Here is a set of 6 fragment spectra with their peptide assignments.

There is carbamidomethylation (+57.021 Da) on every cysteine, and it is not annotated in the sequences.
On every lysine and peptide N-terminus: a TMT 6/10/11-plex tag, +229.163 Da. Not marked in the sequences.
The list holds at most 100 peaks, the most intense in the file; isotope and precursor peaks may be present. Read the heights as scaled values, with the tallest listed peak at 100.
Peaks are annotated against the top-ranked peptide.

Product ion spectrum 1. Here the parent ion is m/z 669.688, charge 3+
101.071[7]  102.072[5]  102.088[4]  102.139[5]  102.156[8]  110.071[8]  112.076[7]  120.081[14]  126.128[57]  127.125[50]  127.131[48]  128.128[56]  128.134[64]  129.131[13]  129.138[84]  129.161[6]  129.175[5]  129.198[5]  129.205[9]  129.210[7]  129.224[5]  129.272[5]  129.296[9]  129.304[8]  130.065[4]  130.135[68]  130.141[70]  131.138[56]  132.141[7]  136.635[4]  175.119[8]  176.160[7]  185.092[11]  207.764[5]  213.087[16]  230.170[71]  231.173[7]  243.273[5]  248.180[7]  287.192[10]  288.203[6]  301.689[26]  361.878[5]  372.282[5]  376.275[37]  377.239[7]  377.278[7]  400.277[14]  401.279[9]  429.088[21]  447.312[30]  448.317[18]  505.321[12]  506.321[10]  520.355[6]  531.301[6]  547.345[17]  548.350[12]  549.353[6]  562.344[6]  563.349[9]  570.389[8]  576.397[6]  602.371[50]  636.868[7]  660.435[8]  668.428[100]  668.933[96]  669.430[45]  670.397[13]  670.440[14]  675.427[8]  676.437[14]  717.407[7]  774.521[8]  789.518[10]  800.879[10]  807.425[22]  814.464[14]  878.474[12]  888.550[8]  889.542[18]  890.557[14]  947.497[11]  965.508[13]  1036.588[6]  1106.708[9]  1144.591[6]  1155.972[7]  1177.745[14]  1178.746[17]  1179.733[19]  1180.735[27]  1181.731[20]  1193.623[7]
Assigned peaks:
y1 +K 376.275
y2 +E 505.321
y3 +P 602.371
y3 2+ 301.689
y4 +D 717.407
y5 +P 814.464
b4 807.425
b5 +A 878.474
b6 +S 965.508
b8 +VE 1193.623
b6-H2O 947.497
intact tag 230.170
reporter 126.128
reporter 127.125
reporter 127.131
reporter 128.128
reporter 128.134
reporter 129.131
reporter 129.138
reporter 130.135
reporter 130.141
reporter 131.138
reporter isotope 132.141
intact tag isotope 231.173
y1 isotope 377.278
Proposed peptide: YLWDASVEPDPEK
Confidence: firm
Could also be: nothing close
Monoisotopic mass: 2006.0403 Da
Protein: NADH dehydrogenase [ubiquinone] 1 beta subcomplex subunit 7 (Ndufb7, D3ZLT1)
Location: 9-21
Neutral mass: 2006.042 Da

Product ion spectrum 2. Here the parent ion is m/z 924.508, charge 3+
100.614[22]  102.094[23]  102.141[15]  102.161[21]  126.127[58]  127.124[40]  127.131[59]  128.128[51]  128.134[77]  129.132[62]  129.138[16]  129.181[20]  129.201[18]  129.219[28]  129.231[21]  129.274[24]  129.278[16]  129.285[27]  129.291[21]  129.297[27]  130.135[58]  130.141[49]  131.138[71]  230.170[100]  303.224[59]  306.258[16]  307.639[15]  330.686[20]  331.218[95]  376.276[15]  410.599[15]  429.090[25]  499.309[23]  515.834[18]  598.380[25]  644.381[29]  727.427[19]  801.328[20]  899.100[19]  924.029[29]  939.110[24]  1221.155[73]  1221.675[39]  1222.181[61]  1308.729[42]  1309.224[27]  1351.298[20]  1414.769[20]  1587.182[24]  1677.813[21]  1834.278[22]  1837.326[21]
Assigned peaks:
y1 +K 376.276
y9 2+ 644.381
y20 2+ 1221.155
b1 +T 331.218
b3 +PA 499.309
b4 +V 598.380
b5 +E 727.427
a1 303.224
intact tag 230.170
reporter 126.127
reporter 127.124
reporter 127.131
reporter 128.128
reporter 128.134
reporter 129.132
reporter 129.138
reporter 130.135
reporter 130.141
reporter 131.138
Proposed peptide: TPAVEGLTEVEEEELRAELAK
Confidence: good
Could also be: nothing close
Monoisotopic mass: 2770.5006 Da
Protein: Tumor protein D54 (Tpd52l2, Q6PCT3)
Location: 35-55
Neutral mass: 2770.502 Da

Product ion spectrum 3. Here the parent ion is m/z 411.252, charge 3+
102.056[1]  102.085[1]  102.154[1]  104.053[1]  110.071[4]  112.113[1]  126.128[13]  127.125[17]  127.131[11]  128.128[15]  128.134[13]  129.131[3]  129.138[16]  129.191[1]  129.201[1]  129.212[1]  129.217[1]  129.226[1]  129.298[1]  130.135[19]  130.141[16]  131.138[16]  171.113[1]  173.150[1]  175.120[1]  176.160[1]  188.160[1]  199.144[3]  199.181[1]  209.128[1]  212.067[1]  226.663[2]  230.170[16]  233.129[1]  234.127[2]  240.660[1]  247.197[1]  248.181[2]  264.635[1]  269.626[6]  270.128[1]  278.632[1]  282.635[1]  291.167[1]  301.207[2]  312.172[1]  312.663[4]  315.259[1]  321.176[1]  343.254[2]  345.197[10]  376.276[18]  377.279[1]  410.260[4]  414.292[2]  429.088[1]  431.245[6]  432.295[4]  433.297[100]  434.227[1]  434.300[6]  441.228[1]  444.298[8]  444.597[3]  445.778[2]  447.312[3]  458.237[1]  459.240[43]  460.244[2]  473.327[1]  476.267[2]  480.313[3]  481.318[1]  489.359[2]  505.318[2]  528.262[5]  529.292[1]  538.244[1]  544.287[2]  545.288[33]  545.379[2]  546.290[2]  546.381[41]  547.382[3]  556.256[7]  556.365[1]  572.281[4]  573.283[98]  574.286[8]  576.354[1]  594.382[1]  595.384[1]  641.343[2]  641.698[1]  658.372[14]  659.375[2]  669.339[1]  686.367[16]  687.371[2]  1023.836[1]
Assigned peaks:
y1 +K 376.276
y2 +G 433.297
y3 +L 546.381
b1 +D 345.197
b2 +N 459.240
b3 +N 573.283
b4 +L 686.367
b2-H2O 441.228
b3-NH3 556.256
b4-NH3 669.339
a2 431.245
a3 545.288
a4 658.372
int LG 171.113
intact tag 230.170
reporter 126.128
reporter 127.125
reporter 127.131
reporter 128.128
reporter 128.134
reporter 129.131
reporter 129.138
reporter 130.135
reporter 130.141
reporter 131.138
y1 isotope 377.279
y2 isotope 434.300
b2 isotope 460.244
a3 isotope 546.290
y3 isotope 547.382
b3 isotope 574.286
a4 isotope 659.375
b4 isotope 687.371
Proposed peptide: DNNLLGK
Confidence: firm
Could also be: nothing close
Monoisotopic mass: 1230.7338 Da
Neutral mass: 1230.734 Da

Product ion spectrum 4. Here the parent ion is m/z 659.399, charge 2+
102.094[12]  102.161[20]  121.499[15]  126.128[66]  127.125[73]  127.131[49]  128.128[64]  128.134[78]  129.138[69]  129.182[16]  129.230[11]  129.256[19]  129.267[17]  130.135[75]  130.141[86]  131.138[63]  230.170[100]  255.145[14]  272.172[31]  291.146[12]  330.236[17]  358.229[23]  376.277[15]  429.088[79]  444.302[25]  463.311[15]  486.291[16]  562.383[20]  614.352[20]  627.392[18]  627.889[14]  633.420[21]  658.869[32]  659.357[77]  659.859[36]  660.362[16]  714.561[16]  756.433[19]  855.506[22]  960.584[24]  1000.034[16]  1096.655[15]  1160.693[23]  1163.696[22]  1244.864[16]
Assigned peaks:
y1 +K 376.277
y2 +S 463.311
y3 +V 562.383
y4 +A 633.420
y7 +QQA 960.584
b1 +Q 358.229
b2 +Q 486.291
b3 +Q 614.352
b5 +AA 756.433
b6 +V 855.506
a1 330.236
intact tag 230.170
reporter 126.128
reporter 127.125
reporter 127.131
reporter 128.128
reporter 128.134
reporter 129.138
reporter 130.135
reporter 130.141
reporter 131.138
Proposed peptide: QQQAAVSK
Confidence: firm
Could also be: nothing close
Monoisotopic mass: 1316.7818 Da
Neutral mass: 1316.783 Da

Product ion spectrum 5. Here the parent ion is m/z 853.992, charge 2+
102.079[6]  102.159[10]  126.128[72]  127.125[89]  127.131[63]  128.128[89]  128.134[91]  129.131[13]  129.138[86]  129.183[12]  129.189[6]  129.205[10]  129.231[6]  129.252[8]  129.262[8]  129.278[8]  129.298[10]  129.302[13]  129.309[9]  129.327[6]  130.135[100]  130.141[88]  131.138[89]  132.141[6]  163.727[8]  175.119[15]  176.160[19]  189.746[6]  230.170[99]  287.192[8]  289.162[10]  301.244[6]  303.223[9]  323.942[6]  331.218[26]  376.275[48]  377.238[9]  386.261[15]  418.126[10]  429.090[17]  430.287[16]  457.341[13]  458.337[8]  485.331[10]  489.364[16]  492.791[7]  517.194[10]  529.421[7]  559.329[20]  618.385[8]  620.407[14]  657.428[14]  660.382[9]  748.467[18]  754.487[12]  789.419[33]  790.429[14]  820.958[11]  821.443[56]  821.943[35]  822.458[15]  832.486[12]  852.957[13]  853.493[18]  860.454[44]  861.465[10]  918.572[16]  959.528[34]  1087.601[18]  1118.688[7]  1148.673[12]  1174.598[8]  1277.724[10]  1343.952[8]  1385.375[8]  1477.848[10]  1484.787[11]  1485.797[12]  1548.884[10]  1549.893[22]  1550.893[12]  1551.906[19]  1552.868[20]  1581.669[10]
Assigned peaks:
y1 +K 376.275
y2 +L 489.364
y3 +M 620.407
y4 +Q 748.467
y6 +AV 918.572
y8 +TE 1148.673
y9 +E 1277.724
b1 +T 331.218
b2 +V 430.287
b3 +E 559.329
b4 +T 660.382
b5 +E 789.419
b6 +A 860.454
b7 +V 959.528
b8 +Q 1087.601
a1 303.223
intact tag 230.170
reporter 126.128
reporter 127.125
reporter 127.131
reporter 128.128
reporter 128.134
reporter 129.131
reporter 129.138
reporter 130.135
reporter 130.141
reporter 131.138
reporter isotope 132.141
b5 isotope 790.429
Proposed peptide: TVETEAVQMLK
Confidence: firm
Could also be: nothing close
Monoisotopic mass: 1705.9690 Da
Protein: Serine/threonine-protein phosphatase 2A 56 kDa regulatory subunit (Ppp2r5d, A0A8I6A6K6)
Location: 619-629
Neutral mass: 1705.969 Da

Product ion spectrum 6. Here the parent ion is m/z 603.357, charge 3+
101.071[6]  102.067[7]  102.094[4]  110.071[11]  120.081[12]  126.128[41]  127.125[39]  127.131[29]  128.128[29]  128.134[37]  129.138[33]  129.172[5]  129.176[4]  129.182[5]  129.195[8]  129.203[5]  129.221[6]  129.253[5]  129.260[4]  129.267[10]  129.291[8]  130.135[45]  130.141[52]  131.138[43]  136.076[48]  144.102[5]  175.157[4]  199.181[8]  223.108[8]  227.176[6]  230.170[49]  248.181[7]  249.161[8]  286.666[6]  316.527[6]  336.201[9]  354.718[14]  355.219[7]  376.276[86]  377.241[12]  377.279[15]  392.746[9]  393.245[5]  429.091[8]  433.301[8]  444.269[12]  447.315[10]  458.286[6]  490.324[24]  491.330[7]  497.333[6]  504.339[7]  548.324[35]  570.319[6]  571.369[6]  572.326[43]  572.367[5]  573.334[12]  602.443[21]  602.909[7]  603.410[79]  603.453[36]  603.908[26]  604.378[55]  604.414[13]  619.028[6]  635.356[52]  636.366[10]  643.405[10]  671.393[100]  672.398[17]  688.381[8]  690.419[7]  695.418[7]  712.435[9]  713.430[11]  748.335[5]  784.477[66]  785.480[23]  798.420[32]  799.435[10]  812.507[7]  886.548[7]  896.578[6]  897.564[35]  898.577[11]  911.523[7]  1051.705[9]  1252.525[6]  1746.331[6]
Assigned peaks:
y1 +K 376.276
y3 +GD 548.324
y4 +S 635.356
y5 +Y 798.420
b2 +VD 444.269
b3 +Q 572.326
b4 +V 671.393
b5 +I 784.477
b6 +I 897.564
int II-CO 199.181
int II 227.176
Imm-Q 101.071
Imm-Y 136.076
intact tag 230.170
reporter 126.128
reporter 127.125
reporter 127.131
reporter 128.128
reporter 128.134
reporter 129.138
reporter 130.135
reporter 130.141
reporter 131.138
y1 isotope 377.279
b3 isotope 573.334
b4 isotope 672.398
b5 isotope 785.480
Proposed peptide: VDQVIILYSGDK
Confidence: firm
Could also be: nothing close
Monoisotopic mass: 1807.0497 Da
Protein: Coxsackievirus and adenovirus receptor homolog (Cxadr, Q9R066)
Location: 67-78
Neutral mass: 1807.049 Da

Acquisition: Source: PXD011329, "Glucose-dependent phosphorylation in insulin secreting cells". Derived from Rattus norvegicus. The peptides result from digestion with trypsin. Instrument: LTQ Orbitrap Elite.